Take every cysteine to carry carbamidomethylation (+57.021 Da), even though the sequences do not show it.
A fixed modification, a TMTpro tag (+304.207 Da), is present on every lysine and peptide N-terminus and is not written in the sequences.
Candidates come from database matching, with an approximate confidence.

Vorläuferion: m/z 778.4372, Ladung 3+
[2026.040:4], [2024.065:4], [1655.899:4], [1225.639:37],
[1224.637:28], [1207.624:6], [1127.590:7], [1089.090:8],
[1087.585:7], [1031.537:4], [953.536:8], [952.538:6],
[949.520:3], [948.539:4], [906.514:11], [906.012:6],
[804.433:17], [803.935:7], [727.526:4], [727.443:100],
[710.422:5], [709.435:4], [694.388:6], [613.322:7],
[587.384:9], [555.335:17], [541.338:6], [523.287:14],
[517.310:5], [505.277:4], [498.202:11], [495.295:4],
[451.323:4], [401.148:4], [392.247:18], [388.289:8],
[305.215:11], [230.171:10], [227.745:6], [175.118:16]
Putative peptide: SMPGKPPGMDPIASALR
P(correct): 90%
Competing matches: none close
PTMs: only the fixed ones | Formula: C90[13C]14H175N23[15N]4O28S2 | Precursor mass error: +0.2 ppm | Measured neutral mass: 2332.290 Da
Fragment matches:
y1	175.118
whole tag	305.215
b1	392.247
int. PGMD	401.148
a2	495.295
int. PPGMD	498.202
b2-H2O	505.277
y5	517.310
b2	523.287
b5^2	555.335
int. PGK	587.384
y7-H2O	709.435
y7-NH3	710.422
y7	727.443
b10^2	803.935
y15^2	906.012
y15^2 M+1	906.514
y11	1127.590
y12-NH3	1207.624
y12	1224.637
y12 M+1	1225.639

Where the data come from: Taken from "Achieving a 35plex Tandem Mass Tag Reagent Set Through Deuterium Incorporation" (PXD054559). Species of origin: Homo sapiens. Sample details: material: cells. Enzyme used for proteolysis: trypsin. The spectra were recorded with HCD fragmentation.